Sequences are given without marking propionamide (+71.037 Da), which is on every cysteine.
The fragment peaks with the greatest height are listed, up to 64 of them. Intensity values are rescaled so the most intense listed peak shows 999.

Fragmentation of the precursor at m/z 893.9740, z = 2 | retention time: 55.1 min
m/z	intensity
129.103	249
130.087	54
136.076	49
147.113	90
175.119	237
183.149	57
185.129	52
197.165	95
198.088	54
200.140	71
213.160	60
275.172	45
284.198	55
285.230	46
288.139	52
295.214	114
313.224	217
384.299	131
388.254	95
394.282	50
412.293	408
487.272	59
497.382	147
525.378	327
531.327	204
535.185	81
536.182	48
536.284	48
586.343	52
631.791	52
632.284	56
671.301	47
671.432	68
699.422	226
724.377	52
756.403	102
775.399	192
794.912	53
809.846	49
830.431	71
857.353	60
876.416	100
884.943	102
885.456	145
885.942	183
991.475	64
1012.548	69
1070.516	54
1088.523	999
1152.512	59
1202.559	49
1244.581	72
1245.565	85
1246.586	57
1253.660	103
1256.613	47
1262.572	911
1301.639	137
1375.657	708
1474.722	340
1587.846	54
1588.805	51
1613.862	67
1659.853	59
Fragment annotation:
m/z 175.119: y1
m/z 185.129: internal-AI
m/z 200.140: b2
m/z 213.160: internal-IV
m/z 284.198: internal-AIV
m/z 285.230: a3
m/z 288.139: internal-IC
m/z 295.214: b3-H2O
m/z 313.224: b3
m/z 384.299: a4
m/z 394.282: b4-H2O
m/z 412.293: b4
m/z 497.382: a5
m/z 525.378: b5
m/z 531.327: y4
m/z 631.791: y10²⁺
m/z 671.432: a6
m/z 699.422: b6
m/z 775.399: y6
m/z 885.456: precursor-NH3²⁺
m/z 991.475: y8
m/z 1012.548: b9
m/z 1070.516: y9-H2O
m/z 1088.523: y9
m/z 1256.613: b11
m/z 1262.572: y10
m/z 1375.657: y11
m/z 1474.722: y12
Peptide call: KAIVICPTDEDLKDR (confidence 0.99)
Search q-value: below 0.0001 | Source protein: Heterogeneous nuclear ribonucleoprotein U-like protein 1 (HNRNPUL1, Q9BUJ2) | Precursor neutral mass: 1785.933 Da | Residues the ladder does not order: K1-A2, T8-D9, E10-D11, L12-D14

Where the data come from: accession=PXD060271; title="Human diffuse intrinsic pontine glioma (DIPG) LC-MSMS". Sample origin: Homo sapiens. Peptides were generated by digestion with trypsin. The instrument was Q Exactive HF, and the fragmentation method was HCD.